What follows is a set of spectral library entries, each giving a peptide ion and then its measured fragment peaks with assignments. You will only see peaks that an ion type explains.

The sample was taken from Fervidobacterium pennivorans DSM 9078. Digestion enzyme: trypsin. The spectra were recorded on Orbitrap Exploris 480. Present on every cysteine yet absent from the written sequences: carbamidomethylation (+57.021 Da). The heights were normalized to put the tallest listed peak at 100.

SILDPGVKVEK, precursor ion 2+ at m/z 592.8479
129.102	17	y1-H2O
130.086	3	y1-NH3
147.112	8	y1
155.082	3	int(PG)
173.128	100	a2
201.123	52	b2
229.118	6	int(LD)
254.150	5	int(PGV)
258.146	3	y2-H2O
276.158	2	y2
296.195	2	b3-H2O
314.207	6	b3
342.199	2	int(ILD)
375.226	3	y3
378.735	29	y7++
382.246	8	int(PGVK)
429.231	3	b4
436.245	2	y8++
481.314	7	int(PGVKV)
492.792	3	y9++
503.323	7	y4
610.354	8	int(PGVKVE)
659.407	4	y6
738.450	2	y7-H2O
756.461	70	y7
871.492	12	y8
984.569	13	y9
How sure: confident